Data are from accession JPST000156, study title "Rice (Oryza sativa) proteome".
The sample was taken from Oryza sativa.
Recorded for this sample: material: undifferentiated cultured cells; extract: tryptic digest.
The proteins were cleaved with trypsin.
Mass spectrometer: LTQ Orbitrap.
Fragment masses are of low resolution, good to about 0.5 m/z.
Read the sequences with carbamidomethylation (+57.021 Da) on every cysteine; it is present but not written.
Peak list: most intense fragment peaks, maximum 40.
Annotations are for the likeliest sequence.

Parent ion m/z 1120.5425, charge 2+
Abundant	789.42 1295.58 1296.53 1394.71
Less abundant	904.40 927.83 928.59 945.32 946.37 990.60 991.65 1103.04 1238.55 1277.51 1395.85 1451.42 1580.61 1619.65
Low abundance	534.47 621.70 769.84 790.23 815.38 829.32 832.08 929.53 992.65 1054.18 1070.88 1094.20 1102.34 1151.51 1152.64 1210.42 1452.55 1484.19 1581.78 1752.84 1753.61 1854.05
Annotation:
* 534.47 = y4
* 789.42 = y7
* 904.40 = y8
* 1151.51 = y10
* 1238.55 = y11
* 1295.58 = y12
* 1394.71 = y13
* 1580.61 = y14
* 1752.84 = y16
* 990.60 = y18^2+
* 945.32 = b8
* 1619.65 = b15
* 1277.51 = y12-H2O
* 829.32 = b7-NH3
* 790.23 = y7 M+1
* 946.37 = b8 M+1
* 1152.64 = y10 M+1
* 1296.53 = y12 M+1
* 1395.85 = y13 M+1
* 1581.78 = y14 M+1
Possible peptides:
1. IFLNGDWVGSCSDPASFVLR	0.99
Mods: only the fixed ones | Chemical formula: C101H150N26O30S | Calculated monoisotopic mass: 2239.0732 Da | Mass error: -1.2 ppm | Explained intensity: 71% | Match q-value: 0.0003 | Order taken from the database: I1-F2, L3-N4, G5-D6, C11-S12, P14-A15, F17-R20